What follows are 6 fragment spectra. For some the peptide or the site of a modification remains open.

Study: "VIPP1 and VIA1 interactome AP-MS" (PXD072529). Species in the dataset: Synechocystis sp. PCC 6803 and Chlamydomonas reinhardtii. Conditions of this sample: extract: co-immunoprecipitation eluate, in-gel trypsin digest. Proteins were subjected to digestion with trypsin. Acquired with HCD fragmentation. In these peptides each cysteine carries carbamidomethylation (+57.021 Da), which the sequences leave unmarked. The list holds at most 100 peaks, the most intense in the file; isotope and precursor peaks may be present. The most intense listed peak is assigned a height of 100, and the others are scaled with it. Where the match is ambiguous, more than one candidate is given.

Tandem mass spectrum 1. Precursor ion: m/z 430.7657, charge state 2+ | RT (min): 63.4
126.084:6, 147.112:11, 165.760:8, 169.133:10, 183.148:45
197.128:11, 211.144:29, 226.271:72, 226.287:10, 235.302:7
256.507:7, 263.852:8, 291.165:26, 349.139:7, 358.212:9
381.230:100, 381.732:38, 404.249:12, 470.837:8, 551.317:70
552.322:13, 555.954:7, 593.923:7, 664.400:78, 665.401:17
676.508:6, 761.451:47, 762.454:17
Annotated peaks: 147.112 (y1), 291.165 (y3), 404.249 (y4), 551.317 (y5), 664.400 (y6), 761.451 (y7), 381.230 (y7++), 197.128 (b2), 169.133 (a2), 183.148 (int(PL-CO)), 211.144 (int(PL)), 358.212 (int(PLF)), 381.732 (y7++ iso1), 552.322 (y5 iso1), 665.401 (y6 iso1), 762.454 (y7 iso1)
Possible sequences:
1. VPLFIGSK | firm, 99%
Formula: C42H69N9O10
Source protein: fructose-bisphosphatase (CHLRE_12g510650v5, A8IKQ0)

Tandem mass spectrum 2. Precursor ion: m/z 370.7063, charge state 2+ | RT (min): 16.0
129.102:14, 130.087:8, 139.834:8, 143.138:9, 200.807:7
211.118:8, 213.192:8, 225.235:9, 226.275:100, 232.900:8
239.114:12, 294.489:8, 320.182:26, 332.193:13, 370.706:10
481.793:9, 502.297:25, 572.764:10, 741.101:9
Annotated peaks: 332.193 (y4), 502.297 (y6), 320.182 (y7++), 239.114 (b2), 129.102 (y1-H2O), 130.087 (y1-NH3), 211.118 (a2), 370.706 (p++)
Possible sequences:
1. THGIGAGK | good, 90%
Formula: C31H53N11O10
Source protein: UDP-glucose 6-dehydrogenase (CHLRE_06g278185v5, A8J914)

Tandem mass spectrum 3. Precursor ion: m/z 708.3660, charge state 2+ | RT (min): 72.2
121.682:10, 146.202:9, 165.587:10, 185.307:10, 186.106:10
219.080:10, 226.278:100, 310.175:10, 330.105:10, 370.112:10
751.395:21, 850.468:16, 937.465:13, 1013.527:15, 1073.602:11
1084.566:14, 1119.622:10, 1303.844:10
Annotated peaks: 310.175 (y2), 751.395 (y7), 850.468 (y8), 1013.527 (y9), 1084.566 (y10)
Possible sequences:
1. LAM(+15.99)AYVGEALAYK | good, 90%
Formula: C65H102N14O19S
Source protein: Uncharacterized protein (CHLRE_16g691450v5, A0A2K3CSK3)

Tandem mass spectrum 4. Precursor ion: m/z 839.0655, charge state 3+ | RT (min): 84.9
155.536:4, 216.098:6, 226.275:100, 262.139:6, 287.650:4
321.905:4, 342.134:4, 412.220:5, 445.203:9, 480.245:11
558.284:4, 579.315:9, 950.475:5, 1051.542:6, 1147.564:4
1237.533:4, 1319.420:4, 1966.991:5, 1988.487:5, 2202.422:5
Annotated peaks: 262.139 (y2), 480.245 (y4), 579.315 (y5), 1051.542 (y10), 445.203 (b4), 558.284 (b5), 1147.564 (y11-H2O)
Possible sequences:
1. TSQQIQEM(+15.99)MSGLNTSNAVVAFDK | tentative, 45%
2. TSQQIQEMM(+15.99)SGLNTSNAVVAFDK | tentative, 45%
Same sequence; the site is what is uncertain.
Source protein: Chloroplast vesicle-inducing protein in plastids 1 (CHLRE_13g583550v5, Q66YD0)

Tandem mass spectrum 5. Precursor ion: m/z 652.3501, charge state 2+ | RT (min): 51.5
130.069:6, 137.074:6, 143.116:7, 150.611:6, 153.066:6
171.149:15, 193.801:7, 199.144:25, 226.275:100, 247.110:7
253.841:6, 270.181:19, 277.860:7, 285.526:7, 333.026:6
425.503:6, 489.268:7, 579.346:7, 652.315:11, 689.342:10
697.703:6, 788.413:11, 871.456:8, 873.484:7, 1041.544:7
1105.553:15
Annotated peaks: 489.268 (y5), 689.342 (y7), 788.413 (y8), 1105.553 (y11), 199.144 (b2), 270.181 (b3), 871.456 (y9-CH4SO), 171.149 (a2)
Possible sequences:
1. VVAVM(+15.99)VAEGDAVK | good, 90%
Formula: C56H98N14O19S
Source protein: Uncharacterized protein (CHLRE_06g278098v5, A0A2K3DNT9)

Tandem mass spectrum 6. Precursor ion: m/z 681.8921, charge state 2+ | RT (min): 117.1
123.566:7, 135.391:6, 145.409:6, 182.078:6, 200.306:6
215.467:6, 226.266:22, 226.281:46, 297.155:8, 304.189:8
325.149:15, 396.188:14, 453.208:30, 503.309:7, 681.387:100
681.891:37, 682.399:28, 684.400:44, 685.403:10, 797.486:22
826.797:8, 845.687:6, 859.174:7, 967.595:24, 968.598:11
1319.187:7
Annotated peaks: 684.400 (y6), 797.486 (y7), 967.595 (y9), 325.149 (b4), 396.188 (b5), 453.208 (b6), 297.155 (a4), 681.891 (p++), 682.399 (p++ iso1), 685.403 (y6 iso1), 968.598 (y9 iso1)
Possible sequences:
1. (-17.03)-QAAAAGLLPADLLR | good, 90%
Formula: C61H103N17O18
Source protein: SAP domain-containing protein (CHLRE_15g635650v5, A0A0M5MUP5)